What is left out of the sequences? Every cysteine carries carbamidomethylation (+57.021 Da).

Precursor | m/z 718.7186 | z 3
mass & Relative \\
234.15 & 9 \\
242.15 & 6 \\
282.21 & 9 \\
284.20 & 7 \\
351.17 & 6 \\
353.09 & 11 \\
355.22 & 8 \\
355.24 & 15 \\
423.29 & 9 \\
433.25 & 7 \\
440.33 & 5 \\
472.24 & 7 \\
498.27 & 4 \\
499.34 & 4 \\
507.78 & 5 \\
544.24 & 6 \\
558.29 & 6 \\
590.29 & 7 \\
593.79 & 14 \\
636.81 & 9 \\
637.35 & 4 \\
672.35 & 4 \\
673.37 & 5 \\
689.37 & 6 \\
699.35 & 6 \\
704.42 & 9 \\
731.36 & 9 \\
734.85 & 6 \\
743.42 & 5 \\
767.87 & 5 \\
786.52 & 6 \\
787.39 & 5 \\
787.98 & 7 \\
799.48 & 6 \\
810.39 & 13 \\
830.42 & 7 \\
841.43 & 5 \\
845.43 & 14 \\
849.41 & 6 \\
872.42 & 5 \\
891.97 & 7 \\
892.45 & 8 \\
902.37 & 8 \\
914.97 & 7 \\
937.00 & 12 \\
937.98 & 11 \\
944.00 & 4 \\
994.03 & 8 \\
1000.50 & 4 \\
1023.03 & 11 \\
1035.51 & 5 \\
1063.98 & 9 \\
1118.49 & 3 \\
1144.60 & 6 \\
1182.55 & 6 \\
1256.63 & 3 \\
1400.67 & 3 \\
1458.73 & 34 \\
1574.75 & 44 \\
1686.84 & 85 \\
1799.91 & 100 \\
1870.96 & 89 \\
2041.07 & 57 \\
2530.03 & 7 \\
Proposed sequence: LGLAIIDWEEWRPTWLR, 90%
PTMs: none | Formula: C103H152N26O25 | Calculated mass: 2153.1422 Da | Matched intensity: 50% | Bond coverage: 7 of 16 | Protein match: Hyaluronidase PH-20 (Spam1, P48794) | Taxon: Mus musculus | Order not fixed by the main ion series: G2-L3, W8-E10, W11-R17
Annotated peaks: b3 284.20 | b4 355.24 | y7++ 507.78 | internal IDWE 544.24 | y4-NH3 558.29 | y11++ 787.39 | y10 1458.73 | y12 1686.84 | y13 1799.91 | y14 1870.96 | y16 2041.07

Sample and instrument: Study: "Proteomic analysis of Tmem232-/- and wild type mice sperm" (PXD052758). Sampled organism(s): Mus musculus. Protein digestion was performed with trypsin. MS used: timsTOF Pro. Peaks come from MaxQuant's processed lists, in which most multiply charged fragments are given as 1+.